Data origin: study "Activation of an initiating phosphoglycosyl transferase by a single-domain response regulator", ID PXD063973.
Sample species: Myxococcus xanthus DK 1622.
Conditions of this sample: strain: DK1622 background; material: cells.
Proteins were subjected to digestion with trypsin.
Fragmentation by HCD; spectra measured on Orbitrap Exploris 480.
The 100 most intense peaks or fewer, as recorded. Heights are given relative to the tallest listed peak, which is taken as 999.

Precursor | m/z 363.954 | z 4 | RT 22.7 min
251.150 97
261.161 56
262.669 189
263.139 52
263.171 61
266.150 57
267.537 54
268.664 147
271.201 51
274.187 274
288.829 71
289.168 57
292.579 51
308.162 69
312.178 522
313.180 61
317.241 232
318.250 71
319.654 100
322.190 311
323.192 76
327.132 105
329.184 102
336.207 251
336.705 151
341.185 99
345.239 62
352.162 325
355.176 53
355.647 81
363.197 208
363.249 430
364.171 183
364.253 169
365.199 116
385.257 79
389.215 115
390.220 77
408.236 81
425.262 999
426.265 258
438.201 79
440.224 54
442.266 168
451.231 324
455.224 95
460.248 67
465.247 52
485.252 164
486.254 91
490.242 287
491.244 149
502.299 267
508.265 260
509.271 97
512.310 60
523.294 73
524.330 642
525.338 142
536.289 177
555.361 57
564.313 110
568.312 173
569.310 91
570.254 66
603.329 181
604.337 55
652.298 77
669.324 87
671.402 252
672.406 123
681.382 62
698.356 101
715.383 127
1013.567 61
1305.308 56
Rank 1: DVKPDNLFVIHR - confident, 99%
Calculated monoisotopic mass: 1451.7885 Da
Order not shown by the fragments: D1-P4, D5-N6, H11-R12
Matched peaks: 262.669 [y4++], 263.171 [y4++ M+1], 312.178 [y2], 313.180 [y2 M+1], 327.132 [internal PDN], 336.207 [y5++], 336.705 [y5++ M+1], 341.185 [internal KPD], 408.236 [y3-NH3], 425.262 [y3], 426.265 [y3 M+1], 455.224 [internal KPDN], 465.247 [b8++], 524.330 [y4], 525.338 [y4 M+1], 652.298 [b6-NH3], 669.324 [b6], 671.402 [y5], 672.406 [y5 M+1], 1013.567 [y8]